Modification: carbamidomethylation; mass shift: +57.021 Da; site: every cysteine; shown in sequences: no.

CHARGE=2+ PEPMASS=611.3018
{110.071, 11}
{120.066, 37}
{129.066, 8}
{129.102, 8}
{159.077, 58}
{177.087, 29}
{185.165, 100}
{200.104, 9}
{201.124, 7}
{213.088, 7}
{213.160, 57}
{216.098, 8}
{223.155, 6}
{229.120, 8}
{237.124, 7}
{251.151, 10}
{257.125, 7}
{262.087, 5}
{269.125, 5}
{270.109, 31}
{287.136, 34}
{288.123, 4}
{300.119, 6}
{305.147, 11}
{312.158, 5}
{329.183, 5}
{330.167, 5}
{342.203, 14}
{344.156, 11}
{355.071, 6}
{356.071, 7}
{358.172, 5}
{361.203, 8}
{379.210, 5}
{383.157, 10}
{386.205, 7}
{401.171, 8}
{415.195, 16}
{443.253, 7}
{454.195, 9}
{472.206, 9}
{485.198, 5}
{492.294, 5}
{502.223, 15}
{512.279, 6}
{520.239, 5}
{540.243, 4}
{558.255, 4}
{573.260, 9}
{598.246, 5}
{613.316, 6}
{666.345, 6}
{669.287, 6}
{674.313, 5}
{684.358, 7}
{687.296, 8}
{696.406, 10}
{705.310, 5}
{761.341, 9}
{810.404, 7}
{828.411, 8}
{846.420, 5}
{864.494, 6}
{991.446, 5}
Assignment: LVETSTASGAQGT
Estimated probability: 99%
Modifications: none; Mass error: +0.5 ppm; Intensity explained: 67%; Bond coverage: 8 of 12; Protein match: Gastrotropin (fabp6, Q6IMW5); Position in protein: 109-121; Protein's organism: Danio rerio; Neutral mass: 1220.589 Da; Order not shown by the fragments: L1-V2, S5-A7, S8-G9
Fragment ions:
120.066 y1+
129.066 int GA
159.077 y2-H2O+
177.087 y2+
185.165 a2+
200.104 int AQ
201.124 int VE-CO
213.160 b2+
216.098 int ASG
229.120 int VE
257.125 int GAQ
287.136 y3-H2O+
288.123 y3-NH3+
305.147 y3+
312.158 int VET-H2O
330.167 int VET
342.203 b3+
344.156 int SGAQ
358.172 y4-H2O+
415.195 y5-H2O+
443.253 b4+
502.223 y6-H2O+
520.239 y6+
573.260 y7-H2O+
613.316 b6-H2O+
674.313 y8-H2O+
684.358 b7-H2O+
761.341 y9-H2O+
828.411 b9-H2O+
846.420 b9+

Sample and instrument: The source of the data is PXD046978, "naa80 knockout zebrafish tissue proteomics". Organism of origin: Danio rerio. Recorded for this sample: material: gut; genotype: wild type. Enzyme used for proteolysis: trypsin. These are HCD spectra acquired on Orbitrap Exploris 480.